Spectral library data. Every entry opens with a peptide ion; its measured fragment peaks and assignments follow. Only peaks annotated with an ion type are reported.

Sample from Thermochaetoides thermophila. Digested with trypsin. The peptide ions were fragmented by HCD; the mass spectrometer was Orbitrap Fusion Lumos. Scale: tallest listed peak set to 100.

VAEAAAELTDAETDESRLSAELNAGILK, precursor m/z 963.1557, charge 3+
197.128 9 int LT-H2O
201.087 40 int AE
214.118 11 int AAA
215.139 6 int LT
228.134 7 int LN
242.149 9 int AGI
260.197 29 y2
272.124 49 int AEA
300.155 40 b3
314.172 7 int AEL
343.160 32 int AEAA
371.191 23 b4
373.282 7 y3
414.233 11 a5
430.303 16 y4
442.229 24 b5
501.338 16 y5
513.266 18 b6
615.383 13 y6
642.307 10 b7
728.467 8 y7
750.924 9 y14++
755.393 7 b8
858.953 7 y16++
923.478 15 y17++
958.997 35 y18++
1016.512 30 y19++
1067.035 74 y20++
1123.577 54 y21++
1179.595 16 y22-NH3++
1188.099 46 y22++
1223.617 58 y23++
1224.119 100 y23++ isotope
1259.133 33 y24++
1259.637 87 y24++ isotope
1294.657 17 y25++
Reliability: 99%